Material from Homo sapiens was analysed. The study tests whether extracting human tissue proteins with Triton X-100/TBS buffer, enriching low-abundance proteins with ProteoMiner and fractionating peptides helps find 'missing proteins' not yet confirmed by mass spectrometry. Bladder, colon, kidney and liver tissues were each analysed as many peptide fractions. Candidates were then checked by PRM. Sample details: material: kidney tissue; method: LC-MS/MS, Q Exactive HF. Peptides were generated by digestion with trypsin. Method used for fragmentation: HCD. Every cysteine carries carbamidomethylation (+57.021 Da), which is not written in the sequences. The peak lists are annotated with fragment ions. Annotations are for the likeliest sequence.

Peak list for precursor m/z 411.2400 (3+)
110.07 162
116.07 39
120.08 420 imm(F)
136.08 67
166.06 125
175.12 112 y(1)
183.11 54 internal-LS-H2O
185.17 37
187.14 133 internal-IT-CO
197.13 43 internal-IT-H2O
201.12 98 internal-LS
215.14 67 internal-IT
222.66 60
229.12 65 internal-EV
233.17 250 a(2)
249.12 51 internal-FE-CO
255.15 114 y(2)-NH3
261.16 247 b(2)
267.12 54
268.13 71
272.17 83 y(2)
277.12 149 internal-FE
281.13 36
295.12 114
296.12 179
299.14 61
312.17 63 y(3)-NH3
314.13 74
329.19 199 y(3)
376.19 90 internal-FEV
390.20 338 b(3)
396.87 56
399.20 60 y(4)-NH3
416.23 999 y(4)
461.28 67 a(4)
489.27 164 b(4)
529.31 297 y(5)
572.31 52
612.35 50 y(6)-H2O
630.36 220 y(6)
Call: LFEVITLSGPR (99%)
Source protein: Unconventional myosin-VIIb (MYO7B, Q6PIF6)
Position in protein: 1411-1421
Species: Homo sapiens
Measured neutral mass: 1230.698 Da
Residues the ladder does not order: L1-F2